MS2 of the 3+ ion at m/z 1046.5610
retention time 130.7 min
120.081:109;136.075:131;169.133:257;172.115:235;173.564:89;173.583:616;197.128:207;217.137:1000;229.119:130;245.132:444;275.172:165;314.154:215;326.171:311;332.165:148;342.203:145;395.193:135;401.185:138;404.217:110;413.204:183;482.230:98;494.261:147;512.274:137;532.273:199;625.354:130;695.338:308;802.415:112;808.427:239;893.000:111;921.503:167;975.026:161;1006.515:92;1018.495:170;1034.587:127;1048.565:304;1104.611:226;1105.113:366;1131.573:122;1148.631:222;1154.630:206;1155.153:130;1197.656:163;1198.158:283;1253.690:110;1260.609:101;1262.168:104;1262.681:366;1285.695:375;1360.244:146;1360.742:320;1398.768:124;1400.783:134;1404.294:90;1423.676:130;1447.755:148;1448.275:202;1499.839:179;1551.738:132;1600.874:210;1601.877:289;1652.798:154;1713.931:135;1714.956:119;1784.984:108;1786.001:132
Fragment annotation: [(120.08, "immonium F"), (136.08, "immonium Y"), (169.13, "PV-CO internal"), (197.13, "PV internal"), (217.14, "a2"), (229.12, "VE internal"), (245.13, "b2"), (275.17, "y3"), (314.15, "b3-H2O"), (326.17, "PVE internal"), (332.17, "b3"), (401.19, "b4-H2O"), (404.22, "y4"), (413.20, "SPVE internal"), (512.27, "PVESV internal"), (532.27, "y5"), (625.35, "PVESVL internal"), (695.34, "y6"), (808.43, "y7"), (893.00, "y16++"), (921.50, "y8"), (1034.59, "y9"), (1104.61, "y19++"), (1105.11, "y19++ 13C"), (1148.63, "y10"), (1197.66, "y21++"), (1198.16, "y21++ 13C"), (1262.17, "y22++"), (1285.70, "y11"), (1360.24, "y24++"), (1360.74, "y24++ 13C"), (1398.77, "y12"), (1499.84, "y13"), (1600.87, "y14"), (1601.88, "y14 13C"), (1713.93, "y15"), (1784.98, "y16"), (1786.00, "y16 13C")]
Top candidate: MLSSPVESVLFYAITTLHNLLLYQEGAK
Reliability: confident, 99%
Runners-up: none found
Modified residues: none
Theoretical neutral mass: 3136.6519 Da
Precursor mass error: +3.0 ppm
Matched intensity: 65%
Cleavages seen: 20 of 27
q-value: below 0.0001
Source protein: Junction plakoglobin (Jup, Q02257)
Protein positions: 234-261
Species: Mus musculus
Precursor neutral mass: 3136.661 Da

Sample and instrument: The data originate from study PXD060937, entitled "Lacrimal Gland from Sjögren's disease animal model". The sample material stems from Mus musculus. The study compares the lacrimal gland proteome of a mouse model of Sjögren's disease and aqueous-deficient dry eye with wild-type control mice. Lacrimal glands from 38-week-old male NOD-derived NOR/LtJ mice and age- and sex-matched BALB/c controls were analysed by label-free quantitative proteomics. Sample conditions: material: lacrimal gland; strain: BALB/c; health: healthy control; time: 38 weeks of age; extract: urea lysate, S-Trap tryptic digest. Digestion protease: trypsin. Instrument = Orbitrap Fusion ETD; fragmentation = HCD.